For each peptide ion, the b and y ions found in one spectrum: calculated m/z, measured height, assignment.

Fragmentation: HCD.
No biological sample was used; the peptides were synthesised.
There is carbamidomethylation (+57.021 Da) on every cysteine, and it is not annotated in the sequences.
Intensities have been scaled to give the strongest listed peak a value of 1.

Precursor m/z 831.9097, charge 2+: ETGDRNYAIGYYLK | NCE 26
1) mass_to_charge 767.388 abundance 1.00 id y13 2+
2) mass_to_charge 643.345 abundance 0.94 id y5
3) mass_to_charge 260.197 abundance 0.91 id y2
4) mass_to_charge 1240.559 abundance 0.91 id b11
5) mass_to_charge 147.113 abundance 0.84 id y1
6) mass_to_charge 1020.474 abundance 0.81 id b9
7) mass_to_charge 630.840 abundance 0.75 id y10 2+
8) mass_to_charge 423.260 abundance 0.72 id y3
9) mass_to_charge 620.783 abundance 0.53 id b11 2+
10) mass_to_charge 1077.496 abundance 0.53 id b10
11) mass_to_charge 1403.623 abundance 0.53 id b12
12) mass_to_charge 907.390 abundance 0.38 id b8
13) mass_to_charge 1516.707 abundance 0.38 id b13
14) mass_to_charge 539.252 abundance 0.34 id b10 2+
15) mass_to_charge 702.315 abundance 0.25 id b12 2+
16) mass_to_charge 756.429 abundance 0.25 id y6
17) mass_to_charge 827.466 abundance 0.25 id y7
18) mass_to_charge 716.865 abundance 0.12 id y12 2+
19) mass_to_charge 758.857 abundance 0.09 id b13 2+
20) mass_to_charge 836.353 abundance 0.09 id b7

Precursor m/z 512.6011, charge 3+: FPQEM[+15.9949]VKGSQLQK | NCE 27
1) mass_to_charge 694.864 abundance 1.00 id y12 2+
2) mass_to_charge 646.337 abundance 0.53 id y11 2+
3) mass_to_charge 660.367 abundance 0.18 id y6
4) mass_to_charge 582.308 abundance 0.13 id y10 2+
5) mass_to_charge 147.113 abundance 0.11 id y1
6) mass_to_charge 245.128 abundance 0.11 id b2
7) mass_to_charge 517.787 abundance 0.07 id y9 2+
8) mass_to_charge 748.333 abundance 0.07 id b6
9) mass_to_charge 574.774 abundance 0.04 id b10 2+
10) mass_to_charge 631.316 abundance 0.04 id b11 2+
11) mass_to_charge 275.171 abundance 0.02 id y2
12) mass_to_charge 788.462 abundance 0.02 id y7

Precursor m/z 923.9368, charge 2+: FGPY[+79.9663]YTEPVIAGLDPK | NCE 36
1) mass_to_charge 244.166 abundance 1.00 id y2
2) mass_to_charge 909.540 abundance 0.29 id y9
3) mass_to_charge 600.335 abundance 0.20 id y6
4) mass_to_charge 529.298 abundance 0.15 id y5
5) mass_to_charge 147.113 abundance 0.12 id y1
6) mass_to_charge 545.180 abundance 0.10 id b4
7) mass_to_charge 1139.631 abundance 0.10 id y11
8) mass_to_charge 713.419 abundance 0.09 id y7
9) mass_to_charge 359.193 abundance 0.07 id y3
10) mass_to_charge 1038.583 abundance 0.06 id y10
11) mass_to_charge 821.892 abundance 0.04 id y14 2+
12) mass_to_charge 938.333 abundance 0.04 id b7
13) mass_to_charge 1302.694 abundance 0.04 id y12
14) mass_to_charge 302.150 abundance 0.03 id b3
15) mass_to_charge 708.243 abundance 0.03 id b5
16) mass_to_charge 205.097 abundance 0.01 id b2
17) mass_to_charge 472.277 abundance 0.01 id y4
18) mass_to_charge 812.488 abundance 0.01 id y8
19) mass_to_charge 1134.454 abundance 0.01 id b9

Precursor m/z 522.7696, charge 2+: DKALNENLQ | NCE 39
1) mass_to_charge 147.076 abundance 1.00 id y1
2) mass_to_charge 260.160 abundance 0.18 id y2
3) mass_to_charge 315.166 abundance 0.16 id b3
4) mass_to_charge 428.250 abundance 0.15 id b4
5) mass_to_charge 244.129 abundance 0.13 id b2
6) mass_to_charge 785.379 abundance 0.13 id b7
7) mass_to_charge 671.336 abundance 0.09 id b6
8) mass_to_charge 542.293 abundance 0.05 id b5
9) mass_to_charge 898.463 abundance 0.03 id b8
10) mass_to_charge 336.172 abundance 0.01 id b6 2+
11) mass_to_charge 374.203 abundance 0.01 id y3

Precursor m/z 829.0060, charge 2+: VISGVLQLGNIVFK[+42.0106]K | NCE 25
1) mass_to_charge 847.504 abundance 1.00 id y7
2) mass_to_charge 1201.730 abundance 0.78 id y10
3) mass_to_charge 960.588 abundance 0.59 id y8
4) mass_to_charge 1088.646 abundance 0.59 id y9
5) mass_to_charge 464.287 abundance 0.46 id y3
6) mass_to_charge 456.282 abundance 0.44 id b5
7) mass_to_charge 722.930 abundance 0.33 id y13 2+
8) mass_to_charge 1444.852 abundance 0.30 id y13
9) mass_to_charge 697.424 abundance 0.27 id b7
10) mass_to_charge 810.508 abundance 0.27 id b8
11) mass_to_charge 563.355 abundance 0.24 id y4
12) mass_to_charge 569.366 abundance 0.23 id b6
13) mass_to_charge 357.213 abundance 0.22 id b4
14) mass_to_charge 317.218 abundance 0.21 id y2
15) mass_to_charge 213.160 abundance 0.18 id b2
16) mass_to_charge 147.113 abundance 0.16 id y1
17) mass_to_charge 1094.657 abundance 0.14 id b11
18) mass_to_charge 1193.725 abundance 0.14 id b12
19) mass_to_charge 790.482 abundance 0.13 id y6
20) mass_to_charge 1357.820 abundance 0.11 id y12
21) mass_to_charge 601.369 abundance 0.08 id y10 2+
22) mass_to_charge 676.439 abundance 0.08 id y5
23) mass_to_charge 981.573 abundance 0.08 id b10
24) mass_to_charge 300.192 abundance 0.06 id b3
25) mass_to_charge 679.414 abundance 0.06 id y12 2+
26) mass_to_charge 1300.799 abundance 0.06 id y11
27) mass_to_charge 1510.899 abundance 0.06 id b14
28) mass_to_charge 867.530 abundance 0.05 id b9
29) mass_to_charge 1340.794 abundance 0.05 id b13
30) mass_to_charge 779.472 abundance 0.04 id y14 2+
31) mass_to_charge 544.827 abundance 0.01 id y9 2+

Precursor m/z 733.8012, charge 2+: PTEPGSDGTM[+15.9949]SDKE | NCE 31
1) mass_to_charge 1139.452 abundance 1.00 id y11
2) mass_to_charge 328.150 abundance 0.62 id b3
3) mass_to_charge 570.230 abundance 0.40 id y11 2+
4) mass_to_charge 199.108 abundance 0.35 id b2
5) mass_to_charge 783.319 abundance 0.19 id y7
6) mass_to_charge 276.155 abundance 0.13 id y2
7) mass_to_charge 1268.495 abundance 0.12 id y12
8) mass_to_charge 1042.399 abundance 0.09 id y10
9) mass_to_charge 478.214 abundance 0.08 id y4
10) mass_to_charge 898.346 abundance 0.08 id y8
11) mass_to_charge 684.284 abundance 0.07 id b7
12) mass_to_charge 1369.542 abundance 0.07 id y13
13) mass_to_charge 634.751 abundance 0.06 id y12 2+
14) mass_to_charge 625.250 abundance 0.05 id y5
15) mass_to_charge 985.378 abundance 0.05 id y9
16) mass_to_charge 1191.447 abundance 0.05 id b12
17) mass_to_charge 391.182 abundance 0.04 id y3
18) mass_to_charge 148.060 abundance 0.03 id y1
19) mass_to_charge 482.225 abundance 0.03 id b5
20) mass_to_charge 569.257 abundance 0.03 id b6
21) mass_to_charge 685.275 abundance 0.03 id y13 2+
22) mass_to_charge 726.297 abundance 0.03 id y6
23) mass_to_charge 425.203 abundance 0.02 id b4
24) mass_to_charge 989.388 abundance 0.02 id b10
25) mass_to_charge 521.703 abundance 0.01 id y10 2+

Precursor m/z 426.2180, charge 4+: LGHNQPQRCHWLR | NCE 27
1) mass_to_charge 530.260 abundance 1.00 id y12 3+
2) mass_to_charge 576.796 abundance 0.58 id y8 2+
3) mass_to_charge 697.847 abundance 0.51 id y10 2+
4) mass_to_charge 511.253 abundance 0.44 id y11 3+
5) mass_to_charge 474.282 abundance 0.27 id y3
6) mass_to_charge 422.215 abundance 0.25 id b4
7) mass_to_charge 175.119 abundance 0.17 id y1
8) mass_to_charge 288.203 abundance 0.15 id y2
9) mass_to_charge 384.866 abundance 0.14 id y8 3+
10) mass_to_charge 171.113 abundance 0.12 id b2
11) mass_to_charge 640.825 abundance 0.12 id y9 2+
12) mass_to_charge 465.567 abundance 0.11 id y10 3+
13) mass_to_charge 308.172 abundance 0.07 id b3
14) mass_to_charge 528.269 abundance 0.06 id y7 2+
15) mass_to_charge 614.791 abundance 0.06 id b10 2+
16) mass_to_charge 464.240 abundance 0.05 id y6 2+
17) mass_to_charge 410.197 abundance 0.03 id b10 3+
18) mass_to_charge 550.273 abundance 0.03 id b5
19) mass_to_charge 237.645 abundance 0.02 id y3 2+
20) mass_to_charge 306.174 abundance 0.02 id y4 2+
21) mass_to_charge 466.246 abundance 0.02 id b8 2+
22) mass_to_charge 472.223 abundance 0.02 id b11 3+
23) mass_to_charge 546.262 abundance 0.02 id b9 2+

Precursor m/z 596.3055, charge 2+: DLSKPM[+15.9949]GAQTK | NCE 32
1) mass_to_charge 748.366 abundance 1.00 id y7
2) mass_to_charge 482.250 abundance 0.30 id y9 2+
3) mass_to_charge 229.118 abundance 0.23 id b2
4) mass_to_charge 438.734 abundance 0.16 id y8 2+
5) mass_to_charge 248.160 abundance 0.15 id y2
6) mass_to_charge 538.792 abundance 0.15 id y10 2+
7) mass_to_charge 963.493 abundance 0.15 id y9
8) mass_to_charge 147.113 abundance 0.10 id y1
9) mass_to_charge 316.150 abundance 0.10 id b3
10) mass_to_charge 374.687 abundance 0.08 id y7 2+
11) mass_to_charge 504.278 abundance 0.08 id y5
12) mass_to_charge 816.392 abundance 0.05 id b8
13) mass_to_charge 876.461 abundance 0.05 id y8
14) mass_to_charge 944.451 abundance 0.05 id b9
15) mass_to_charge 376.219 abundance 0.03 id y3
16) mass_to_charge 444.245 abundance 0.03 id b4
17) mass_to_charge 651.313 abundance 0.03 id y6

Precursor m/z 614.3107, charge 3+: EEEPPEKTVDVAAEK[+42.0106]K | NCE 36
1) mass_to_charge 317.218 abundance 1.00 id y2
2) mass_to_charge 588.335 abundance 0.82 id y5
3) mass_to_charge 517.298 abundance 0.70 id y4
4) mass_to_charge 727.398 abundance 0.70 id y13 2+
5) mass_to_charge 802.430 abundance 0.33 id y7
6) mass_to_charge 678.872 abundance 0.31 id y12 2+
7) mass_to_charge 687.404 abundance 0.30 id y6
8) mass_to_charge 147.113 abundance 0.29 id y1
9) mass_to_charge 446.261 abundance 0.29 id y3
10) mass_to_charge 259.092 abundance 0.27 id b2
11) mass_to_charge 1002.547 abundance 0.22 id y9
12) mass_to_charge 901.499 abundance 0.12 id y8
13) mass_to_charge 565.824 abundance 0.06 id y10 2+
14) mass_to_charge 1130.642 abundance 0.04 id y10

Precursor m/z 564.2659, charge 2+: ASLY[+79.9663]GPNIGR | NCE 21
1) mass_to_charge 485.231 abundance 1.00 id y8 2+
2) mass_to_charge 856.371 abundance 0.55 id y7
3) mass_to_charge 613.342 abundance 0.51 id y6
4) mass_to_charge 515.190 abundance 0.31 id b4
5) mass_to_charge 528.747 abundance 0.29 id y9 2+
6) mass_to_charge 232.140 abundance 0.20 id y2
7) mass_to_charge 556.320 abundance 0.19 id y5
8) mass_to_charge 896.391 abundance 0.09 id b8
9) mass_to_charge 969.455 abundance 0.09 id y8
10) mass_to_charge 272.160 abundance 0.08 id b3
11) mass_to_charge 572.212 abundance 0.08 id b5
12) mass_to_charge 159.076 abundance 0.05 id b2
13) mass_to_charge 345.224 abundance 0.03 id y3
14) mass_to_charge 428.689 abundance 0.03 id y7 2+
15) mass_to_charge 175.119 abundance 0.02 id y1
16) mass_to_charge 783.307 abundance 0.02 id b7

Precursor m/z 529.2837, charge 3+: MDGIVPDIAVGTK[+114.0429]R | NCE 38
1) mass_to_charge 575.326 abundance 1.00 id y4
2) mass_to_charge 674.394 abundance 0.61 id y5
3) mass_to_charge 745.432 abundance 0.51 id y6
4) mass_to_charge 1070.595 abundance 0.30 id y9
5) mass_to_charge 304.096 abundance 0.21 id b3
6) mass_to_charge 417.180 abundance 0.17 id b4
7) mass_to_charge 516.249 abundance 0.17 id b5
8) mass_to_charge 858.516 abundance 0.14 id y7
9) mass_to_charge 518.305 abundance 0.13 id y3
10) mass_to_charge 247.075 abundance 0.12 id b2
11) mass_to_charge 175.119 abundance 0.11 id y1
12) mass_to_charge 973.543 abundance 0.11 id y8
13) mass_to_charge 535.801 abundance 0.08 id y9 2+
14) mass_to_charge 728.328 abundance 0.08 id b7
15) mass_to_charge 337.701 abundance 0.03 id y5 2+
16) mass_to_charge 417.257 abundance 0.03 id y2
17) mass_to_charge 841.412 abundance 0.03 id b8
18) mass_to_charge 259.656 abundance 0.02 id y3 2+
19) mass_to_charge 585.336 abundance 0.02 id y10 2+
20) mass_to_charge 1169.664 abundance 0.01 id y10

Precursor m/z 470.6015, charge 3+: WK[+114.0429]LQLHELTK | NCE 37
1) mass_to_charge 147.113 abundance 1.00 id y1
2) mass_to_charge 627.346 abundance 0.96 id y5
3) mass_to_charge 740.430 abundance 0.82 id y6
4) mass_to_charge 248.160 abundance 0.66 id y2
5) mass_to_charge 490.287 abundance 0.63 id y4
6) mass_to_charge 491.290 abundance 0.46 id y8 2+
7) mass_to_charge 868.489 abundance 0.41 id y7
8) mass_to_charge 981.573 abundance 0.36 id y8
9) mass_to_charge 361.245 abundance 0.35 id y3
10) mass_to_charge 314.177 abundance 0.32 id y5 2+
11) mass_to_charge 525.280 abundance 0.23 id b7 2+
12) mass_to_charge 670.367 abundance 0.21 id b4
13) mass_to_charge 783.451 abundance 0.20 id b5
14) mass_to_charge 460.759 abundance 0.19 id b6 2+
15) mass_to_charge 542.309 abundance 0.17 id b3
16) mass_to_charge 429.224 abundance 0.14 id b2
17) mass_to_charge 392.229 abundance 0.09 id b5 2+
18) mass_to_charge 612.359 abundance 0.09 id y9 2+
19) mass_to_charge 271.658 abundance 0.06 id b3 2+
20) mass_to_charge 370.719 abundance 0.06 id y6 2+

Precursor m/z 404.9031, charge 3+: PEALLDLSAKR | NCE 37
1) mass_to_charge 461.283 abundance 1.00 id y4
2) mass_to_charge 298.140 abundance 0.86 id b3
3) mass_to_charge 175.119 abundance 0.59 id y1
4) mass_to_charge 689.394 abundance 0.52 id y6
5) mass_to_charge 574.367 abundance 0.49 id y5
6) mass_to_charge 227.103 abundance 0.47 id b2
7) mass_to_charge 374.251 abundance 0.33 id y3
8) mass_to_charge 802.478 abundance 0.30 id y7
9) mass_to_charge 411.224 abundance 0.29 id b4
10) mass_to_charge 303.214 abundance 0.14 id y2
11) mass_to_charge 231.145 abundance 0.12 id y4 2+
12) mass_to_charge 639.335 abundance 0.10 id b6
13) mass_to_charge 287.687 abundance 0.06 id y5 2+
14) mass_to_charge 915.562 abundance 0.05 id y8
15) mass_to_charge 401.743 abundance 0.04 id y7 2+
16) mass_to_charge 524.308 abundance 0.04 id b5
17) mass_to_charge 187.629 abundance 0.02 id y3 2+
18) mass_to_charge 345.201 abundance 0.02 id y6 2+

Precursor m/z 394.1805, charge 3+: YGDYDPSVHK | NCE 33
1) mass_to_charge 284.172 abundance 1.00 id y2
2) mass_to_charge 567.325 abundance 0.92 id y5
3) mass_to_charge 336.119 abundance 0.68 id b3
4) mass_to_charge 470.272 abundance 0.40 id y4
5) mass_to_charge 147.113 abundance 0.20 id y1
6) mass_to_charge 221.092 abundance 0.16 id b2
7) mass_to_charge 383.240 abundance 0.16 id y3
8) mass_to_charge 682.352 abundance 0.11 id y6
9) mass_to_charge 614.209 abundance 0.05 id b5
10) mass_to_charge 423.211 abundance 0.03 id y7 2+
11) mass_to_charge 845.415 abundance 0.03 id y7
12) mass_to_charge 499.182 abundance 0.02 id b4
13) mass_to_charge 341.680 abundance 0.01 id y6 2+
14) mass_to_charge 480.725 abundance 0.01 id y8 2+
15) mass_to_charge 509.235 abundance 0.01 id y9 2+